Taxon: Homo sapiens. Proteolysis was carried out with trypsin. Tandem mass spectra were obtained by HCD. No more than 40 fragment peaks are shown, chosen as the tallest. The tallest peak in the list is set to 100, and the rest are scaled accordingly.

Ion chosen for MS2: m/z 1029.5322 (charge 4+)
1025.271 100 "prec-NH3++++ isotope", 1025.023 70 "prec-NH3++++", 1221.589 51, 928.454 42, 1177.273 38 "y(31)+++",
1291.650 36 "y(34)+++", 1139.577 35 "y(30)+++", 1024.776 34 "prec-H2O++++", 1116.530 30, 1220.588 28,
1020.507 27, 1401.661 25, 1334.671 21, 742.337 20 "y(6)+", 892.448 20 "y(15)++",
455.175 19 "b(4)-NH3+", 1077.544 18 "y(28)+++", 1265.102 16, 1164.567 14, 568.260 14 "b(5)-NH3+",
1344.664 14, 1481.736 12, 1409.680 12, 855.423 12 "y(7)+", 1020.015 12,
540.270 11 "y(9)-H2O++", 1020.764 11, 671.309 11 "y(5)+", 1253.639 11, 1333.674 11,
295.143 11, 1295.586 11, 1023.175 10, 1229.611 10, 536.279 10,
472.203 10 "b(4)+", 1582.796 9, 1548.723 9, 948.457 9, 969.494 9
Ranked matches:
1. QIDDILSVASVRPAVLQVEC(cam)HPYLAQNELIAHC(cam)QAR selected as M+1 [high, 90%]
Mods: carbamidomethylation on C20 and carbamidomethylation on C33
Calculated monoisotopic mass: 4113.0888 Da
Intensity explained: 52%
Protein match: Aldo-keto reductase family 1 member A1 (AKR1A1, P14550)
Organism: Homo sapiens
Neutral mass: 4114.100 Da (M+1 peak)
Order not shown by the fragments: Q1-I2, S7-V8, A9-H21, P22-L29, H32-R36